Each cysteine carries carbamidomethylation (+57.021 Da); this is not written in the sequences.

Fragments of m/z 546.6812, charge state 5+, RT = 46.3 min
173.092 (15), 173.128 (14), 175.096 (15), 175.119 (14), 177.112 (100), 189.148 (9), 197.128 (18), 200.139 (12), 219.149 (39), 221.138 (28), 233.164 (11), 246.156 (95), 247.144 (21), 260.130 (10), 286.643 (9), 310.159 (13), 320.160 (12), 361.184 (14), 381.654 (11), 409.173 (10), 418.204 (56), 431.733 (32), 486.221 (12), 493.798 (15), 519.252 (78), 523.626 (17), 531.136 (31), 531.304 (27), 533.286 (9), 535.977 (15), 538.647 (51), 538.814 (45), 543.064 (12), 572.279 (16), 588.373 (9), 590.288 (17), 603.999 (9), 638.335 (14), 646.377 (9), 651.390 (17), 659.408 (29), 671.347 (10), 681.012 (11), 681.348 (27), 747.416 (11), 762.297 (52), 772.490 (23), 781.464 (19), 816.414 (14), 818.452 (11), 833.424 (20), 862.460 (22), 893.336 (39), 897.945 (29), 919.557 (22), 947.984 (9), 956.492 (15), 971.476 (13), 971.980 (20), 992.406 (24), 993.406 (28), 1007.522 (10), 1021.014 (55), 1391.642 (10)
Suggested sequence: VFYLKMKGDYYRYLAEVATGDAR (90%)
Molecular formula: C126H189N31O35S | Theoretical neutral mass: 2728.3683 Da | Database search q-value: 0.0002 | From protein: 14-3-3 protein zeta (14-3-3zeta, P29310) | Position in protein: 119-141 | Organism: Drosophila melanogaster | Residues whose order the peaks leave open: V1-F2, Y3-K5, M6-A15
Peaks accounted for:
173.092 15 n/a
173.128 14 n/a
175.096 15 n/a
175.119 14 y1
177.112 100 n/a
189.148 9 n/a
197.128 18 n/a
200.139 12 n/a
219.149 39 a2
221.138 28 n/a
233.164 11 n/a
246.156 95 y2
247.144 21 b2
260.130 10 y5(2+)
286.643 9 y6-H2O(2+)
310.159 13 n/a
320.160 12 n/a
361.184 14 y3
381.654 11 n/a
409.173 10 n/a
418.204 56 y4
431.733 32 n/a
486.221 12 n/a
493.798 15 n/a
519.252 78 y5
523.626 17 n/a
531.136 31 n/a
531.304 27 n/a
533.286 9 n/a
535.977 15 n/a
538.647 51 n/a
538.814 45 n/a
543.064 12 n/a
572.279 16 y6-H2O
588.373 9 n/a
590.288 17 y6
603.999 9 n/a
638.335 14 n/a
646.377 9 n/a
651.390 17 b5
659.408 29 n/a
671.347 10 y7-H2O
681.012 11 b16(3+)
681.348 27 b16(3+) isotope
747.416 11 n/a
762.297 52 n/a
772.490 23 n/a
781.464 19 n/a
816.414 14 n/a
818.452 11 n/a
833.424 20 n/a
862.460 22 n/a
893.336 39 n/a
897.945 29 n/a
919.557 22 n/a
947.984 9 b15-NH3(2+)
956.492 15 b15(2+)
971.476 13 n/a
971.980 20 n/a
992.406 24 n/a
993.406 28 n/a
1007.522 10 n/a
1021.014 55 b16(2+)
1391.642 10 n/a

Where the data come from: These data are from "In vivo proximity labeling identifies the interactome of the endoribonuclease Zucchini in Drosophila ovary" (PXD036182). The sample was sourced from Drosophila melanogaster. The sample: material: ovary; extract: streptavidin-enriched biotinylated peptides. Proteins were proteolysed with trypsin. Mass spectrometer: Orbitrap Eclipse. Fragmentation method: HCD.